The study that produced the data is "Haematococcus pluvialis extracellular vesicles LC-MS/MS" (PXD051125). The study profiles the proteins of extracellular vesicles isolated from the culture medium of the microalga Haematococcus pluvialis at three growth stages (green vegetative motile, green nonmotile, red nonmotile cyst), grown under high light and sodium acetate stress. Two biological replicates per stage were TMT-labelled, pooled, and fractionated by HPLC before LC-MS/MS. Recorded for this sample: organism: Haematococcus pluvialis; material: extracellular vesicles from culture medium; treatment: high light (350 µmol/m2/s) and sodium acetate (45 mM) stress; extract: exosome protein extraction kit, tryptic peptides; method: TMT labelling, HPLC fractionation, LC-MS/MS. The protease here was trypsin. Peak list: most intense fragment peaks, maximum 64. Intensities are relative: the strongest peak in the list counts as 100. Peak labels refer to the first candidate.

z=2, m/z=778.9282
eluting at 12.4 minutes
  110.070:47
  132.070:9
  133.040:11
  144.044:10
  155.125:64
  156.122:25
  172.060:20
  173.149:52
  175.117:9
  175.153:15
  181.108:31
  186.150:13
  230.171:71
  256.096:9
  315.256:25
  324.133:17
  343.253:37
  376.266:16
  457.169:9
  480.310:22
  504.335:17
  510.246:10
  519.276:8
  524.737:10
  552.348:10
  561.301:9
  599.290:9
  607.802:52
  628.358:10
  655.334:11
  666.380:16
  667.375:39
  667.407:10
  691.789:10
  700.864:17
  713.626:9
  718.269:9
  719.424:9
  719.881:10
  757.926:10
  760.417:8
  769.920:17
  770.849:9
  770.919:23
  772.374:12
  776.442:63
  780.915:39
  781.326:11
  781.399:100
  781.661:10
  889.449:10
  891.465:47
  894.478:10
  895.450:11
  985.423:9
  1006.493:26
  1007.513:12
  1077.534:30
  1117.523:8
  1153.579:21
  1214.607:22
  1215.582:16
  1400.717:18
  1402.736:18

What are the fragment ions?
504.335 [y2]; 719.424 [y5]; 776.442 [y6]; 891.465 [y7]; 1006.493 [y8]; 1077.534 [y9]; 1214.607 [y10]; 607.802 [y10^2+]; 343.253 [b1]; 480.310 [b2]; 666.380 [b4]; 781.399 [b5]; 895.450 [b7]; 599.290 [y10-NH3^2+]; 315.256 [a1]; 769.920 [parent-H2O^2+]; 110.070 [imm(H)]; 230.171 [intact tag]

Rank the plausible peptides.
[TMT6plex]-IHADDGGSAQK[TMT6plex] (0.99)

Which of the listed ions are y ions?
y2, y5, y6, y7, y8, y9 and y10.

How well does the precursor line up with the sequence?
The error is +3.7 ppm relative to the theoretical m/z of 778.9253.

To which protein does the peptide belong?
SWIB domain-containing protein (HaLaN_13975, A0A699Z404, Haematococcus lacustris), residues 153 to 163; the same sequence is also encoded elsewhere (other genes: 1).